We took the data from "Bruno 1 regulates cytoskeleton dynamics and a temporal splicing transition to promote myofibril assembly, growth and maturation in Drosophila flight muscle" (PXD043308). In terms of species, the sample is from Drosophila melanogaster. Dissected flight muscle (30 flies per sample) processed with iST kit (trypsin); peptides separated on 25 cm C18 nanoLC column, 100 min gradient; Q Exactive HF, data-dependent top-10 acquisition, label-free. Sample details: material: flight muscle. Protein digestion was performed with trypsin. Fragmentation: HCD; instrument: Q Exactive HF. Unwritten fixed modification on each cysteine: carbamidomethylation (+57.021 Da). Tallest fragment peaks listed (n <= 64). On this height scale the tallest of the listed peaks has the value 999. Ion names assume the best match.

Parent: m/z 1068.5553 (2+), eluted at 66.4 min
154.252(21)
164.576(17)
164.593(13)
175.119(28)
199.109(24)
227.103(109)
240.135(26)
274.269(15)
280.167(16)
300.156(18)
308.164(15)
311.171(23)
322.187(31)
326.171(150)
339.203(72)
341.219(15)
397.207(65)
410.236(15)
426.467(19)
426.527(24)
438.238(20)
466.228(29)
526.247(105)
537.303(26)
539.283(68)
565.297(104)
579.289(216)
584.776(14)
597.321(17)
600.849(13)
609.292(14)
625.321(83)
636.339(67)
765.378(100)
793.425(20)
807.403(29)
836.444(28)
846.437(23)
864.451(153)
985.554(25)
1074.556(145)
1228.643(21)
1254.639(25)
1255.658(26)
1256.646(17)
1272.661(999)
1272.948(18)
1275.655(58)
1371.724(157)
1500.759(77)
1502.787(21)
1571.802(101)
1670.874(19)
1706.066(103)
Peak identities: 175.119: y1 +R, 322.187: y2 +F, 579.289: y5 +AGE, 807.403: y7 +LD, 1074.556: y10 +PGI, 1272.661: y12 +PT, 1371.724: y13 +V, 1500.759: y14 +E, 1571.802: y15 +A, 1670.874: y16 +V, 240.135: b2 +(-17.03)-QK, 466.228: b4 +PE, 565.297: b5 +V, 636.339: b6 +A, 765.378: b7 +E, 864.451: b8 +V, 1254.639: y12-H2O, 846.437: b8-H2O, 438.238: a4, 537.303: a5, 199.109: int. PT, 227.103: int. PE, 300.156: int. EVA, 326.171: int. PEV, 397.207: int. PEVA, 526.247: int. PEVAE, 625.321: int. PEVAEV
Leading candidate: (-17.03)-QKPEVAEVPTPGILDAGEFR, probability 99%
Modifications: cyclisation to pyroglutamate on the N-terminus; Share of listed intensity explained: 80%; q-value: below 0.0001; Measured neutral mass: 2135.096 Da; Stretches of unproven order: Q1-K2, P3-E4, P9-T10, P11-I13, L14-D15, A16-E18